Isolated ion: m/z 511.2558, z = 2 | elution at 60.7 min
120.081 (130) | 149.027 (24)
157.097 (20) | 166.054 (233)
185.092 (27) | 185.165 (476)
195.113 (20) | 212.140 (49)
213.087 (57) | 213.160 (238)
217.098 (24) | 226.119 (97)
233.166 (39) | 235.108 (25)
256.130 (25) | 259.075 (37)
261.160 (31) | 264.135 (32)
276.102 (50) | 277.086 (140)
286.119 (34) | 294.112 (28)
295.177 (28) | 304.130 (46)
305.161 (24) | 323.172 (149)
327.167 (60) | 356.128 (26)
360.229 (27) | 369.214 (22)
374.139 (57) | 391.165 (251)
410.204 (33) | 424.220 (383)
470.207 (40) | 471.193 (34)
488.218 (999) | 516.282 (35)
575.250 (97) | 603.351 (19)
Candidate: VLFSSPPQM[Oxidation] [0.99]
Mods: oxidation on M9 | Formula: C46H72N10O14S | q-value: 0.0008 | Protein match: DNA replication licensing factor MCM4 (MCM4, P33991) | Residues: 67-75 | Order not fixed by the main ion series: V1-L2
Explained peaks:
166.054: y1
294.112: y2
391.165: y3
488.218: y4
575.250: y5
213.160: b2
360.229: b3
276.102: y2-H2O
277.086: y2-NH3
327.167: y3-CH4SO
374.139: y3-NH3
424.220: y4-CH4SO
470.207: y4-H2O
471.193: y4-NH3
516.282: b5-H2O
185.165: a2
157.097: internal SP-CO
185.092: internal SP
195.113: internal PP
217.098: internal FS-H2O
226.119: internal PQ
233.166: internal LF-CO
235.108: internal FS
261.160: internal LF
323.172: internal PPQ
410.204: internal SPPQ
120.081: imm. F

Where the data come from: Sample organism: Homo sapiens. Sample conditions: run type: fraction series; strain: SK-N-MC expressing HLA-A*02:01; material: cells; health: Ewing sarcoma; treatment: untreated; extract: HLA class I peptides (bb7.2 immunoprecipitation); fraction: 1. These are peptides measured without any protease digest. The peptides were measured on Orbitrap Fusion.